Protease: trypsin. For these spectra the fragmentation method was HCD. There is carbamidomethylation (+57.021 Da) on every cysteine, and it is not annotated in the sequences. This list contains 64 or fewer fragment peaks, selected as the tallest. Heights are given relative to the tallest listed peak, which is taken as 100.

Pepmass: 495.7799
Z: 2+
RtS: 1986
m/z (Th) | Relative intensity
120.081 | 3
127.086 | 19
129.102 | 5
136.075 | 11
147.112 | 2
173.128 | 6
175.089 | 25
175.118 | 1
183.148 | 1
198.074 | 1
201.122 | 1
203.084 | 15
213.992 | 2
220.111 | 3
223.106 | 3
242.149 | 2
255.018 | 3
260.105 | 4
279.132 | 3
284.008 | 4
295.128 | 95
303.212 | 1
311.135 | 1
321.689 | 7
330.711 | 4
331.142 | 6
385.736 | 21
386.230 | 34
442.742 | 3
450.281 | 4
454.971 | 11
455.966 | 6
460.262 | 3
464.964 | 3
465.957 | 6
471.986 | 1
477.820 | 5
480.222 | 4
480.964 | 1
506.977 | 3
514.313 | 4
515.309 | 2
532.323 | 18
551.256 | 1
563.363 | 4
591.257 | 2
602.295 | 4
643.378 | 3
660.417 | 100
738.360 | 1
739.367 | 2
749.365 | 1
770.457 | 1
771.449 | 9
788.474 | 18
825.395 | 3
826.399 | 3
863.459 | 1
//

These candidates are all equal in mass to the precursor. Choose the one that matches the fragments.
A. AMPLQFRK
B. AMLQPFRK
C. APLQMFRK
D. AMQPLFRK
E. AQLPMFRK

Candidate D. Ion types: b and y; matched: 6 for A, 6 for B, 4 for C, 10 for D and 4 for E.

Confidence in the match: high, 99%
Annotation:
120.08,imm F
129.10,y1-H2O
147.11,y1
175.09,a2
203.08,b2
260.11,int. MQ
303.21,y2
330.71,y5++
331.14,b3
386.23,y6-NH3++
450.28,y3
460.26,y7++
514.31,int. PLFR
563.36,y4
660.42,y5
771.45,y6-NH3
788.47,y6